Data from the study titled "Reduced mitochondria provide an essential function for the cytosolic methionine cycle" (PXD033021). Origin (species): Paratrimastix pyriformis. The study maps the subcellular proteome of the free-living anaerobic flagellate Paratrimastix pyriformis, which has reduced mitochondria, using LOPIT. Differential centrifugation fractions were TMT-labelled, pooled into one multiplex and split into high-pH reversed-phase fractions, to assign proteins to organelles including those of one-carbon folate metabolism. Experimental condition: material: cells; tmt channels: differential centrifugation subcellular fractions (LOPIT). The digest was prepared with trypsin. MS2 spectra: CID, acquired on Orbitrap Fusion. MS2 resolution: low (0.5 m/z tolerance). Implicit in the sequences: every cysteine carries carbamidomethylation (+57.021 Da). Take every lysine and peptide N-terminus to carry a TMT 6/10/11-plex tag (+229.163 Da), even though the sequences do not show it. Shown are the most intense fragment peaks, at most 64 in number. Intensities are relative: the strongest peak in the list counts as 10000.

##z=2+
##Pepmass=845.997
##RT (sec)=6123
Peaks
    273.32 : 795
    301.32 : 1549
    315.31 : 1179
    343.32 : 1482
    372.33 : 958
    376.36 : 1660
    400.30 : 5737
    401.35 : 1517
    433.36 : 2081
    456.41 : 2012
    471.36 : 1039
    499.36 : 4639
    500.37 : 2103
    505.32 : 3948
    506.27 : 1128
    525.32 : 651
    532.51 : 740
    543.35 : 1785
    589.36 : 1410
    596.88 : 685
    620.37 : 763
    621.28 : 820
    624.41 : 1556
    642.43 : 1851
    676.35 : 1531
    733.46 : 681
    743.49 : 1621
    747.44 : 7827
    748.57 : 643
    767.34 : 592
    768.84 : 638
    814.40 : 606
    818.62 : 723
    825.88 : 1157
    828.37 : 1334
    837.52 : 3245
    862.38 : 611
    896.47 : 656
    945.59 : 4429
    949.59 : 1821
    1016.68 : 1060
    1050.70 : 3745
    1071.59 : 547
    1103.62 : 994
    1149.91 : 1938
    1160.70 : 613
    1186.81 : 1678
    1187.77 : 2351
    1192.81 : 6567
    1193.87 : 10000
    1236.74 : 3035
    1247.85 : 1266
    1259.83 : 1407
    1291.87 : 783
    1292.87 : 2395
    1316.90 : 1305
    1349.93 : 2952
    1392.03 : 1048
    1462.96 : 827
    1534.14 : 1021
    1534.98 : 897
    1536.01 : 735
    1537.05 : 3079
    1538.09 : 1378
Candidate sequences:
1. AVVPAQYLDEK, probability 99%
Modifications: only the fixed ones | Observed mass: 1689.979 Da | Stretches of unproven order: P4-Q6
Fragment assignments:
273.32: a(1)+
301.32: b(1)+
372.33: a(2)+
376.36: y(1)+
400.30: b(2)+
401.35: b(2)+ isotope
471.36: a(3)+
499.36: b(3)+
500.37: b(3)+ isotope
505.32: y(2)+
506.27: y(2)+ isotope
596.88: y(8)++
620.37: y(3)+
733.46: y(4)+
896.47: y(5)+
1071.59: b(8)+
1186.81: b(9)+
1192.81: y(8)+
1291.87: y(9)+